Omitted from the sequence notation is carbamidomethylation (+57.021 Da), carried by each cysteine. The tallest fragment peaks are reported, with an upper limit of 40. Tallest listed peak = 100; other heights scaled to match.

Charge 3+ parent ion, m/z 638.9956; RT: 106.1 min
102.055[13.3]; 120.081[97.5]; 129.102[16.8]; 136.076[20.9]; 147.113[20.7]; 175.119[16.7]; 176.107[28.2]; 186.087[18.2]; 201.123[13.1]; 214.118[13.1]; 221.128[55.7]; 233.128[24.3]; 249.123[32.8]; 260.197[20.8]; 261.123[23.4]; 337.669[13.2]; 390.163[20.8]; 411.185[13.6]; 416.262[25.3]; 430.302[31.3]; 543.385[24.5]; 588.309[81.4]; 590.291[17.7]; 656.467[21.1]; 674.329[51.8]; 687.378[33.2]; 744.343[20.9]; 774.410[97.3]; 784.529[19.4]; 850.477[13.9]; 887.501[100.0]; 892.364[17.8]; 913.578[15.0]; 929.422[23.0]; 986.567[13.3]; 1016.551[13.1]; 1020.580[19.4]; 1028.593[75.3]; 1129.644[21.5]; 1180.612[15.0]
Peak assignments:
m/z 175.12: y1+ +R
m/z 416.26: y4+ +GIA
m/z 588.31: y6+ +GD
m/z 687.38: y7+ +V
m/z 774.41: y8+ +S
m/z 887.50: y9+ +L
m/z 986.57: y10+ +V
m/z 744.34: b7+
m/z 929.42: b9+ +GQ
m/z 411.19: b4-H2O+
m/z 102.06: a1+
Peptide call: EAEVSEVGQVLSVGDGIAR 90%
Backbone bonds with an ion: 8 of 18 | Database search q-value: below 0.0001
Likely interfering peptide: FTDEQIIGILK, 2+, precursor 638.86. Ions: y1+ 147.11, b2+ 249.12, y2+ 260.20, y4+ 430.30, y5+ 543.39, y6+ 656.47, y7+ 784.53, y8+ 913.58, y9+ 1028.59, y10+ 1129.64

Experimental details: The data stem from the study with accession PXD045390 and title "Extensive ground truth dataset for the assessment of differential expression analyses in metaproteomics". Peptides were produced with trypsin as the protease. Fragmentation was carried out by HCD, with Orbitrap Exploris 480 as the instrument.